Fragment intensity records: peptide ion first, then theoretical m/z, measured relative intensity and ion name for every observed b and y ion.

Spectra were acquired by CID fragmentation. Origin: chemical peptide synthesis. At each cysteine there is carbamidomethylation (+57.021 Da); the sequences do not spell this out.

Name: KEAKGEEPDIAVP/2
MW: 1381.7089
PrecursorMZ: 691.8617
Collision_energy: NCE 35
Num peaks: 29
215.1390 1 y2
258.1448 1 b2
286.1761 1 y3
322.1741 1 b6++
329.1819 1 b3
399.2602 1 y4
435.2218 1 b8++
457.2769 1 b4
492.7353 1 b9++
514.2871 1 y5
514.2984 1 b5
549.2773 2 b10++
563.2930 1 y11++
584.7958 7 b11++
611.3399 1 y6
634.3301 100 b12++
643.3409 2 b6
740.3825 1 y7
772.3835 2 b7
869.4251 1 y8
869.4363 1 b8
926.4465 1 y9
984.4633 1 b9
1054.5415 1 y10
1097.5474 1 b10
1125.5786 1 y11
1168.5845 2 b11
1254.6212 1 y12
1267.6528 2 b12

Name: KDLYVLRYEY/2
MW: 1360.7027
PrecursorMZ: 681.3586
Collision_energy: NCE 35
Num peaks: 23
244.1292 11 b2
311.1237 1 y2
357.2133 10 b3
372.1898 1 y5++
421.7240 1 y6++
444.7687 3 b7++
474.1871 3 y3
503.2556 4 y7++
520.2766 9 b4
526.3004 5 b8++
590.8217 100 b9++
617.3112 1 y9++
619.3450 18 b5
630.2882 26 y4
732.4291 11 b6
743.3723 55 y5
842.4407 50 y6
888.5302 16 b7
1005.5040 50 y7
1051.5935 6 b8
1118.5880 44 y8
1180.6361 5 b9
1233.6150 64 y9

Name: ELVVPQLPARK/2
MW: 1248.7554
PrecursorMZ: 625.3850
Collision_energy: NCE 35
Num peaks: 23
243.1339 10 b2
303.2139 1 y2
342.2024 20 b3
374.2510 1 y3
405.2532 14 y7++
441.2708 7 b4
454.7874 10 y8++
471.3038 10 y4
504.3217 9 y9++
538.3235 2 b5
552.3322 5 b10++
560.8637 7 y10++
584.3879 6 y5
666.3821 1 b6
712.4464 2 y6
779.4662 4 b7
809.4992 100 y7
876.5189 1 b8
908.5676 10 y8
947.5560 1 b9
1007.6360 4 y9
1103.6571 4 b10
1120.7201 7 y10

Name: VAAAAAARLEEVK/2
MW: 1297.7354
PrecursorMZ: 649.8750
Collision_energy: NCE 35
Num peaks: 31
242.1499 6 b3
246.1812 18 y2
313.1870 3 b4
375.2238 8 y3
384.2242 5 b5
387.2294 1 y6++
398.2454 3 b9++
455.2613 5 b6
458.2665 2 y8++
462.7667 2 b10++
493.7851 5 y9++
504.2664 4 y4
526.2984 1 b7
527.2880 8 b11++
529.3036 10 y10++
564.8222 31 y11++
576.8222 1 b12++
600.3408 13 y12++
617.3505 16 y5
682.3995 8 b8
773.4516 6 y6
795.4835 7 b9
844.4887 11 y7
915.5258 22 y8
924.5261 28 b10
986.5629 18 y9
1053.5687 100 b11
1057.6000 7 y10
1128.6372 5 y11
1152.6372 42 b12
1199.6743 1 y12

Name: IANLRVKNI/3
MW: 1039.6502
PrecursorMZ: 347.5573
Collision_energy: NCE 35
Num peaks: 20
132.1019 1 y1
185.1284 3 b2
246.1448 1 y2
284.6819 1 b5++
299.1714 1 b3
315.2083 1 y5++
334.2161 1 b6++
371.7503 1 y6++
374.2398 1 y3
398.2636 1 b7++
412.2554 1 b4
428.7718 37 y7++
455.2851 2 b8++
464.2903 100 y8++
473.3082 1 y4
568.3566 1 b5
629.4093 1 y5
667.4250 1 b6
742.4934 1 y6
795.5200 1 b7

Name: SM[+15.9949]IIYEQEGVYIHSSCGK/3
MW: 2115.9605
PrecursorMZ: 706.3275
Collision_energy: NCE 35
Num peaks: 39
204.1343 1 y2
226.1021 1 y4++
235.0747 10 b2
338.1476 1 y6++
348.1588 22 b3
364.1649 1 y3
394.6896 1 y7++
451.1969 2 y4
461.2428 15 b4
476.2213 5 y8++
538.2290 3 y5
554.2662 6 y10++
618.7875 3 y11++
624.3062 4 b5
675.2879 5 y6
682.8168 8 y12++
747.3381 16 y13++
753.3488 2 b6
788.3719 3 y7
790.3767 1 b13++
828.8698 86 y14++
833.8927 1 b14++
877.4087 2 b15++
881.4073 2 b7
885.4118 76 y15++
941.9538 100 y16++
951.4353 5 y8
957.4241 1 b16++
1010.4500 1 b8
1015.4715 1 y17++
1050.5037 1 y9
1067.4714 1 b9
1107.5251 2 y10
1166.5398 2 b10
1236.5677 1 y11
1329.6031 1 b11
1442.6873 1 b12
1493.6689 1 y13
1656.7323 1 y14

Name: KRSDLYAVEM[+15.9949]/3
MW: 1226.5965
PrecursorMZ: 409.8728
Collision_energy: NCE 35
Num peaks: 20
143.1053 1 b2++
166.0532 26 y1
244.1348 1 b4++
285.2033 1 b2
295.0958 9 y2
300.6768 1 b5++
372.2354 7 b3
394.1642 8 y3
417.7271 7 b7++
465.2014 2 y4
467.2613 73 b8++
487.2623 2 b4
531.7825 100 b9++
600.3464 1 b5
628.2647 1 y5
741.3488 1 y6
763.4097 1 b6
834.4468 1 b7
856.3757 1 y7
933.5153 1 b8

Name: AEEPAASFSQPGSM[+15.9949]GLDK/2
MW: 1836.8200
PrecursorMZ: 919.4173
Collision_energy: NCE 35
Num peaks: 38
262.1397 1 y2
330.1296 1 b3
375.2238 1 y3
427.1823 1 b4
432.2453 4 y4
474.7264 1 y9++
498.2195 3 b5
518.2424 1 y10++
569.2566 10 b6
579.2807 3 y5
635.2926 1 y12++
656.2886 8 b7
666.3127 3 y6
670.8112 1 y13++
706.3297 1 y14++
723.3342 6 y7
754.8561 93 y15++
803.3570 11 b8
819.3774 14 y16++
820.3869 100 y8
883.8987 1 y17++
890.3890 9 b9
948.4455 8 y9
1018.4476 52 b10
1035.4775 24 y10
1115.5004 1 b11
1172.5219 2 b12
1182.5459 19 y11
1259.5538 2 b13
1269.5780 29 y12
1340.6151 8 y13
1406.5892 3 b14
1411.6522 1 y14
1463.6107 1 b15
1508.7050 5 y15
1576.6948 2 b16
1637.7476 1 y16
1691.7218 2 b17

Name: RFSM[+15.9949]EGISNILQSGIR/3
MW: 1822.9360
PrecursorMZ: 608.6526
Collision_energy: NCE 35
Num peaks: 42
173.1159 1 y3++
175.1190 1 y1
288.2030 4 y2
304.1768 1 b2
334.1471 2 b5++
337.2032 5 y6++
345.2245 12 y3
362.6578 1 b6++
391.2088 3 b3
393.7452 1 y7++
419.1998 7 b7++
432.2565 12 y4
494.2827 10 y9++
519.7373 14 b9++
538.2442 1 b4
550.8248 5 y10++
560.3151 25 y5
576.2793 100 b10++
579.3355 7 y11++
632.8214 24 b11++
643.8568 2 y12++
667.2868 1 b5
673.3992 59 y6
696.8506 17 b12++
717.3745 2 y13++
724.3083 8 b6
740.3666 26 b13++
760.8905 8 y14++
768.8774 9 b14++
786.4832 9 y7
825.4194 20 b15++
834.4247 40 y15++
837.3923 8 b7
900.5261 2 y8
924.4244 5 b8
987.5582 5 y9
1038.4673 7 b9
1100.6422 1 y10
1151.5514 1 b10
1392.6940 1 b12
1479.7261 1 b13
1520.7737 1 y14

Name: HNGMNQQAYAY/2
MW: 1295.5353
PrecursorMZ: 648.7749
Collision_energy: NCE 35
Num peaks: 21
182.0812 1 y1
252.1091 1 b2
253.1183 13 y2
309.1306 1 b3
405.6692 1 b7++
416.1816 7 y3
440.1711 2 b4
441.1878 1 b8++
487.2187 3 y4
522.7194 17 b9++
554.2140 1 b5
558.2380 100 b10++
615.2773 3 y5
682.2726 2 b6
743.3359 1 y6
810.3312 6 b7
857.3788 1 y7
881.3683 14 b8
1044.4316 27 b9
1045.4408 10 y9
1115.4688 7 b10

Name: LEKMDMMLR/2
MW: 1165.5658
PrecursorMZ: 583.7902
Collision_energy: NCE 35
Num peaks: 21
175.1190 3 y1
243.1339 5 b2
288.2030 3 y2
309.1518 1 b5++
333.1591 1 y5++
371.2289 3 b3
398.6794 1 y6++
419.2435 7 y3
462.7268 100 y7++
496.7343 1 b8++
502.2694 12 b4
527.2481 12 y8++
550.2840 20 y4
617.2963 10 b5
665.3109 34 y5
748.3368 2 b6
796.3514 64 y6
879.3773 20 b7
924.4464 26 y7
992.4614 5 b8
1053.4890 1 y8

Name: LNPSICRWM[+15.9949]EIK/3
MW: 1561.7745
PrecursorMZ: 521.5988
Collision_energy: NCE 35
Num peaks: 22
147.1128 1 y1
195.1234 1 y3++
228.1343 9 b2
260.1969 1 y2
325.1870 1 b3
361.6807 1 y5++
389.2395 1 y3
412.2191 1 b4
421.2211 1 b7++
439.7313 1 y6++
525.3031 1 b5
536.2748 1 y4
576.2886 1 y8++
619.8046 1 y9++
652.2997 2 b10++
668.3311 100 y10++
685.3338 1 b6
708.8417 1 b11++
722.3542 1 y5
725.3525 2 y11++
841.4349 1 b7
878.4553 1 y6